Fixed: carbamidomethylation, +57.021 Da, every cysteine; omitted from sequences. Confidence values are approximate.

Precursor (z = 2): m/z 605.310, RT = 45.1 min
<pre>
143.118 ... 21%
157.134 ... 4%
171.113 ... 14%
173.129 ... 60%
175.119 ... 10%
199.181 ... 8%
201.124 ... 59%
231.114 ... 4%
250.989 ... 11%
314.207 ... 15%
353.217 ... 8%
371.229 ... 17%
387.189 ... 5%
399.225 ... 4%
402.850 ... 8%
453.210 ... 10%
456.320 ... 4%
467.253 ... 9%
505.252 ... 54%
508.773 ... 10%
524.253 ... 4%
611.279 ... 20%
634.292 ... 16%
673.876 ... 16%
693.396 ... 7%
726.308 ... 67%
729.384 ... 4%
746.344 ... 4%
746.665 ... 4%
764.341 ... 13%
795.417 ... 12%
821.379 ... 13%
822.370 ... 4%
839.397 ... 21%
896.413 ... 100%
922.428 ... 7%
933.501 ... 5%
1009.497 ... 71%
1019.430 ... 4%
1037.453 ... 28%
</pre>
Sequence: SILGIDSAYDR (prob. 99%)
Calculated mass: 1208.6037 Da; Matched intensity: 76%; Bonds covered: 8 of 10
Explained peaks: 896.413 is y8, 1009.497 is y9, 726.308 is y6, 173.129 is a2, 201.124 is b2, 505.252 is y9++, 143.118 is internal LG-CO, 839.397 is y7, 611.279 is y5, 371.229 is b4, 314.207 is b3, 171.113 is internal LG, 821.379 is y7-H2O, 175.119 is y1, 453.210 is y3, 353.217 is b4-H2O, 387.189 is internal IDSA, 399.225 is internal LGID, 822.370 is y7-NH3, 524.253 is y4

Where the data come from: The specimen is from Homo sapiens. The spectra were recorded with HCD fragmentation.